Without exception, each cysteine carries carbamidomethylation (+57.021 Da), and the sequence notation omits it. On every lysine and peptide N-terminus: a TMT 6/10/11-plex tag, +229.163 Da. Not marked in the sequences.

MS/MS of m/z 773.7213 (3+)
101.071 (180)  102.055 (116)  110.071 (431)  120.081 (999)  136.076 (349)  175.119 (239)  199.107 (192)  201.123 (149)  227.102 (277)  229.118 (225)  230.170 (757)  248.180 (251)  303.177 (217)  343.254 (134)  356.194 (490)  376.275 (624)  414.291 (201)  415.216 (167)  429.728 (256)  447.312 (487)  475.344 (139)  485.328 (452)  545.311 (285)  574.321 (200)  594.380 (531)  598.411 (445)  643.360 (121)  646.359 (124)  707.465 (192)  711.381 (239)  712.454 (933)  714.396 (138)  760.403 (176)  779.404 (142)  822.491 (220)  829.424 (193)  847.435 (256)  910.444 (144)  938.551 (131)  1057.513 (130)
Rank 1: SLDTNSLSSQFMAYIEQR
Estimated probability: 98%
Modified residues: only the fixed ones
Chemical formula: C97[13C]4H160N25[15N]O34S
Calculated mass: 2318.1416 Da
Matched intensity: 36%
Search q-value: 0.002
Marked peaks: 175.119 [y1]; 303.177 [y2]; 779.404 [y6]; 910.444 [y7]; 1057.513 [y8]; 545.311 [b3]; 646.359 [b4]; 760.403 [b5]; 847.435 [b6]; 829.424 [b6-H2O]; 101.071 [imm. Q]; 102.055 [imm. E]; 120.081 [imm. F]; 136.076 [imm. Y]; 230.170 [cleaved tag]

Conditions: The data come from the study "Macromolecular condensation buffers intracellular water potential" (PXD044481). Derived from Mus musculus. Experimental condition: material: primary lung fibroblasts; tmt channels: control, hypoosmotic, hyperosmotic, low temperature, high temperature (duplicates) mixed in one run. Peptides were produced with trypsin as the protease. Acquisition: HCD on Q Exactive.